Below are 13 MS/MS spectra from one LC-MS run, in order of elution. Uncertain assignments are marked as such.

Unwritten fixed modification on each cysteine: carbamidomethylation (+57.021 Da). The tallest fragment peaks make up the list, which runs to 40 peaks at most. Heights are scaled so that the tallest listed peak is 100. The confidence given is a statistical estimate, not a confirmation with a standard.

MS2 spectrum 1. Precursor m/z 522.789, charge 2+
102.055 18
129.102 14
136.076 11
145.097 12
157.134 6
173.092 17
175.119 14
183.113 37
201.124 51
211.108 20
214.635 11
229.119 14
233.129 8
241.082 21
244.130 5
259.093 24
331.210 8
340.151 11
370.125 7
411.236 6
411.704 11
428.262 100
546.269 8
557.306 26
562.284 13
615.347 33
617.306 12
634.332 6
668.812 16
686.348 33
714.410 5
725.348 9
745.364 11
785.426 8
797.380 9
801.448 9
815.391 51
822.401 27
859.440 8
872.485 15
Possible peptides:
#1 TAASVPANVSK - high
Annotated peaks: 615.347 y6, 714.410 y7, 801.448 y8, 872.485 y9, 173.092 b2, 244.130 b3, 129.102 y1-H2O, 145.097 a2
Probable co-eluting peptide: EVEEEPGVR/2 at m/z 522.26, with 175.119 y1, 229.119 b2, 331.210 y3, 428.262 y4, 557.306 y5, 686.348 y6, 815.391 y7

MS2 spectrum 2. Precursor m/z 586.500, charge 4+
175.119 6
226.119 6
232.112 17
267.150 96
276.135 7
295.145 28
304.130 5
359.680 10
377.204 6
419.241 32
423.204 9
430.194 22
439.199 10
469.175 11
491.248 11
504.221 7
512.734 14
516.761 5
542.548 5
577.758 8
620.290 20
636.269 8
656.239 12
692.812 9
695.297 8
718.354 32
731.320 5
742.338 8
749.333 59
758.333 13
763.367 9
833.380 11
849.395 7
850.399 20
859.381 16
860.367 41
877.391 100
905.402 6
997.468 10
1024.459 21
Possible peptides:
#1 CVCHGHADVCDAKDPSDPFR - high
Annotated peaks: 175.119 y1, 419.241 y3, 718.354 y6, 359.680 y6(2+), 833.380 y7, 516.761 y9(2+), 695.297 y18(3+), 469.175 b8(2+), 656.239 b11(2+), 542.548 b14(3+), 232.112 a2, 430.194 DAKD internal

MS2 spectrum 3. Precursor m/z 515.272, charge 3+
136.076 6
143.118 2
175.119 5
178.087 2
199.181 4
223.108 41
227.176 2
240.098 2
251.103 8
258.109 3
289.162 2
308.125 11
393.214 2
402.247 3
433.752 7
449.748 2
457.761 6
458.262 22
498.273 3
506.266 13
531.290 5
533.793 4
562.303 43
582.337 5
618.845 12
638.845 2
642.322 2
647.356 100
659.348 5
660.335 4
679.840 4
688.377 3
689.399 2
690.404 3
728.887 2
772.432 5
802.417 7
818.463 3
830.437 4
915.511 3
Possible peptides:
#1 SYGLGAEQRPPAAAR - very high
Annotated peaks: 175.119 y1, 582.337 y6, 433.752 y8(2+), 498.273 y9(2+), 533.793 y10(2+), 562.303 y11(2+), 618.845 y12(2+), 647.356 y13(2+), 728.887 y14(2+), 251.103 b2, 308.125 b3, 638.845 y13-NH3(2+), 223.108 a2, 240.098 EQ-H2O internal, 258.109 EQ internal, 136.076 Y immonium

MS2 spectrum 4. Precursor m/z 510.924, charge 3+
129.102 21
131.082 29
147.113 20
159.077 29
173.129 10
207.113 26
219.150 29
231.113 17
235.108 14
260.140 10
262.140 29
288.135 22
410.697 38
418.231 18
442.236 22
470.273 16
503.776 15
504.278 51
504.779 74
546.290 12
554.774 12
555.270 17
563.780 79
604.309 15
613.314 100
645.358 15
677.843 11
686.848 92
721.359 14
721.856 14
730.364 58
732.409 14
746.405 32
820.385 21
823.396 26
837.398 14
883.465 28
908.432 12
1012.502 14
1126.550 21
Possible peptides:
#1 ASFVNEHTVQGVDK - very high
Annotated peaks: 147.113 y1, 262.140 y2, 418.231 y4, 546.290 y5, 645.358 y6, 746.405 y7, 883.465 y8, 442.236 y8(2+), 1012.502 y9, 1126.550 y10, 563.780 y10(2+), 613.314 y11(2+), 686.848 y12(2+), 730.364 y13(2+), 159.077 b2, 129.102 y1-H2O, 554.774 y10-H2O(2+), 555.270 y10-NH3(2+), 604.309 y11-H2O(2+), 677.843 y12-H2O(2+), 721.359 y13-H2O(2+), 721.856 y13-NH3(2+), 288.135 b3-H2O, 131.082 a2, 207.113 SF-CO internal, 235.108 SF internal

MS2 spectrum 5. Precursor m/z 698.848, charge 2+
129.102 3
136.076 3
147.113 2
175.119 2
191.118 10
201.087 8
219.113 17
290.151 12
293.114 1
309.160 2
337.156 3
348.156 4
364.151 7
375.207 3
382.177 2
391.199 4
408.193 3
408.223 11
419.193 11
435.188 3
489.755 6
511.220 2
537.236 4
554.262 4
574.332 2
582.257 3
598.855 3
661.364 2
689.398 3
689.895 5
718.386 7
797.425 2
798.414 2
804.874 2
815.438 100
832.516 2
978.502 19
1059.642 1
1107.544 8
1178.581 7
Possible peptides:
#1 AFAEYPGSSAQLR - very high
Annotated peaks: 175.119 y1, 574.332 y5, 661.364 y6, 718.386 y7, 815.438 y8, 408.223 y8(2+), 978.502 y9, 489.755 y9(2+), 1107.544 y10, 1178.581 y11, 219.113 b2, 290.151 b3, 419.193 b4, 582.257 b5, 797.425 y8-H2O, 798.414 y8-NH3, 191.118 a2, 391.199 a4, 554.262 a5, 201.087 AE internal, 293.114 EY internal, 348.156 FAE internal, 364.151 AEY internal, 511.220 FAEY internal, 136.076 Y immonium

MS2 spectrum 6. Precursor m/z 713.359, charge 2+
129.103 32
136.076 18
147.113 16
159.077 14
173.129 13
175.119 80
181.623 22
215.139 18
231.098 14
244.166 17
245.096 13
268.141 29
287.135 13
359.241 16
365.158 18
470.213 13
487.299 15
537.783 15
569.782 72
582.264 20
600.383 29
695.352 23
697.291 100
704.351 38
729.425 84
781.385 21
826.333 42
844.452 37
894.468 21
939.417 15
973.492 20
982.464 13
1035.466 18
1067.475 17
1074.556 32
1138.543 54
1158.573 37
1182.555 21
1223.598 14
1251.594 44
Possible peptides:
#1 [-17.0265]-QRGGAEDELQALR - very high
Annotated peaks: 175.119 y1, 359.241 y3, 487.299 y4, 600.383 y5, 729.425 y6, 844.452 y7, 973.492 y8, 1158.573 y11, 268.141 b2, 582.264 b6, 697.291 b7, 826.333 b8, 939.417 b9, 470.213 b9(2+), 1067.475 b10, 1251.594 b12, 365.158 b4-NH3, 1223.598 a12, 704.351 parent-H2O(2+)

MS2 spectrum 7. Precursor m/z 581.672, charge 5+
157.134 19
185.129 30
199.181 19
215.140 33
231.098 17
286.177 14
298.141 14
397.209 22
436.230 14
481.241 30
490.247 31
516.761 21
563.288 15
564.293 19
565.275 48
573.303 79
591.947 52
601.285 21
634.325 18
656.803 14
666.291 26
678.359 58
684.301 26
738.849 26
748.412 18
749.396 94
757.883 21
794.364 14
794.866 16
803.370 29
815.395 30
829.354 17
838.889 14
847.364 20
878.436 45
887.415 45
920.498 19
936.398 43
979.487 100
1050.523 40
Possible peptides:
#1 QATYGYYLGNPAEFQDSSDHHTFKK - high
Annotated peaks: 601.285 y10(2+), 738.849 y12(2+), 803.370 y13(2+), 838.889 y14(2+), 887.415 y15(2+), 591.947 y15(3+), 684.301 b6, 847.364 b7, 656.803 y11-NH3(2+), 794.364 y13-H2O(2+), 666.291 b6-H2O, 829.354 b7-H2O, 298.141 PAE internal, 794.866 y13-H2O(2+)+i
Probable co-eluting peptide: IATEAIENFR/2 at m/z 582.31, with 185.129 b2, 286.177 b3, 436.230 y3, 565.275 y4, 678.359 y5, 749.396 y6, 878.436 y7, 979.487 y8, 1050.523 y9

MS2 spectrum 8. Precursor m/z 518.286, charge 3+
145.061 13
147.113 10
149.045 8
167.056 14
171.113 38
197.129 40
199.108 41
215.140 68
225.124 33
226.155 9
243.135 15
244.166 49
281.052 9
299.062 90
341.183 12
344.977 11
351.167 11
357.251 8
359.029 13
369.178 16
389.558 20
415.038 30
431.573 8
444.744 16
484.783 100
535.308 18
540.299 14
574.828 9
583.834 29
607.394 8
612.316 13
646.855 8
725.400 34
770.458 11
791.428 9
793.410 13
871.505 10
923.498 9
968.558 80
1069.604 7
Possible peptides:
#1 ELGSPTPTYHLLPK - very high
Annotated peaks: 147.113 y1, 244.166 y2, 357.251 y3, 607.394 y5, 770.458 y6, 871.505 y7, 968.558 y8, 484.783 y8(2+), 1069.604 y9, 535.308 y9(2+), 583.834 y10(2+), 243.135 b2, 226.155 y2-H2O, 574.828 y10-H2O(2+), 646.855 y12-H2O(2+), 225.124 b2-H2O, 369.178 b4-H2O, 215.140 a2, 145.061 GS internal, 171.113 LG internal, 199.108 PT internal, 612.316 PTYHL internal, 725.400 PTYHLL internal

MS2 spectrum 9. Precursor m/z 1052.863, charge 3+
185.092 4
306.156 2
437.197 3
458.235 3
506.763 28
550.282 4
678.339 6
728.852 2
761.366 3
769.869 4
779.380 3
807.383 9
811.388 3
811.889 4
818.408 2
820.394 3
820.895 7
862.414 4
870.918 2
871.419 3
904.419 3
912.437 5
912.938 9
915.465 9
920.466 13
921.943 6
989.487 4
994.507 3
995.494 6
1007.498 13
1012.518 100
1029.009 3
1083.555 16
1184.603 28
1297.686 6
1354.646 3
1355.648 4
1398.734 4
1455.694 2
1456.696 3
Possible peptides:
#1 PAHMLQEISPSYTTTTTITAPPSGSLQNGR - very high
Annotated peaks: 818.408 y8, 915.465 y9, 458.235 y9(2+), 1012.518 y10, 506.763 y10(2+), 1083.555 y11, 1184.603 y12, 1297.686 y13, 1398.734 y14, 306.156 b3, 437.197 b4, 550.282 b5, 678.339 b6, 807.383 b7, 920.466 b8, 1007.498 b9, 1354.646 b12, 1455.694 b13, 994.507 y10-H2O, 995.494 y10-NH3, 989.487 b9-H2O, 769.869 b14-H2O(2+), 820.394 b15-H2O(2+), 870.918 b16-H2O(2+), 1029.009 b19-NH3(2+), 185.092 SP internal, 871.419 b16-H2O(2+)+i, 1355.648 b12+i, 1456.696 b13+i

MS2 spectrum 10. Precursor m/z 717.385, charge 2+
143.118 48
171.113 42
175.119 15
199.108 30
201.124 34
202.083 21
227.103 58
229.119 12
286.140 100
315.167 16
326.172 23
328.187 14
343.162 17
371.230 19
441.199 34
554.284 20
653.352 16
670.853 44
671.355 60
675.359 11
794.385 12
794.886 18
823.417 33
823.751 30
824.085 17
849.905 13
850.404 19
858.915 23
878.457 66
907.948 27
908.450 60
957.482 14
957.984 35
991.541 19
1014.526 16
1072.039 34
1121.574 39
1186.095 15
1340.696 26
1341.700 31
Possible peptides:
#1 SNLQLPMQFLSR - high
Annotated peaks: 175.119 y1, 878.457 y7, 991.541 y8, 202.083 b2, 315.167 b3

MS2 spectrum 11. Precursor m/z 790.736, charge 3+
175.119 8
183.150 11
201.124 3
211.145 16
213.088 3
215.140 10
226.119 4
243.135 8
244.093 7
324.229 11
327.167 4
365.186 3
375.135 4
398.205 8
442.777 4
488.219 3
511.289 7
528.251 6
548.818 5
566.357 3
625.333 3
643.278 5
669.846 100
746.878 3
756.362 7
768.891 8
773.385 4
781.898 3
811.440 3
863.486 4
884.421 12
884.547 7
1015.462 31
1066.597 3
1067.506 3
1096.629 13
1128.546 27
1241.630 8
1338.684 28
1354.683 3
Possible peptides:
#1 DQMLQVQNSTEPDPLLATLEK - high
Annotated peaks: 884.547 y8, 442.777 y8(2+), 1096.629 y10, 548.818 y10(2+), 244.093 b2, 375.135 b3, 488.219 b4

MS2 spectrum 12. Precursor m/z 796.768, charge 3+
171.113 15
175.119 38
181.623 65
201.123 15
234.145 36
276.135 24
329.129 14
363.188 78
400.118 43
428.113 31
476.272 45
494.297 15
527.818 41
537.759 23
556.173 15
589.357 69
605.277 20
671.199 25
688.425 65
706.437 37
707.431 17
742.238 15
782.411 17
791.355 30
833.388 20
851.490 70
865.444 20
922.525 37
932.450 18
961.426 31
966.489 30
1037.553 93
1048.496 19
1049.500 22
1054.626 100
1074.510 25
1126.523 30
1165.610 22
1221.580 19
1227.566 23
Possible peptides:
#1 YPEQETVNLFIPTQAVGAIIGK - low
Annotated peaks: 1054.626 y11, 527.818 y11(2+), 961.426 b8, 1074.510 b9, 1221.580 b10

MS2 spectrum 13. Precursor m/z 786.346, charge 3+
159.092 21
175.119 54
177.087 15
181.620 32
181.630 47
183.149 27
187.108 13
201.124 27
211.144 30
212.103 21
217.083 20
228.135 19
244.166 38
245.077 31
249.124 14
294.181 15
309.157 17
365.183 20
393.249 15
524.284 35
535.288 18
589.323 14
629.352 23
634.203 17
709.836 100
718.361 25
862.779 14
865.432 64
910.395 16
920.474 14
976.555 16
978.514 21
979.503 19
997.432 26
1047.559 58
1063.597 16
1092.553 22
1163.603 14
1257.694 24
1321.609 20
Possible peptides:
#1 DEMEEWSASEANLFEEALEK - high
Annotated peaks: 589.323 y5, 718.361 y6, 865.432 y7, 978.514 y8, 1092.553 y9, 1163.603 y10, 245.077 b2, 634.203 b5, 217.083 a2, 159.092 W immonium

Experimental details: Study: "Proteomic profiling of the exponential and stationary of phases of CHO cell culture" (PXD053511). Derived from Cricetulus griseus. Conditions of this sample: strain: CHO-K1GS (non-antibody producing); material: cell pellet; medium: CD FortiCHO with 4 mM L-glutamine; treatment: cycloheximide before harvest; dose: 100 µg/ml for 5 min; time: 96 h (exponential phase). The proteins had been digested by trypsin. Measured on Orbitrap Eclipse (HCD).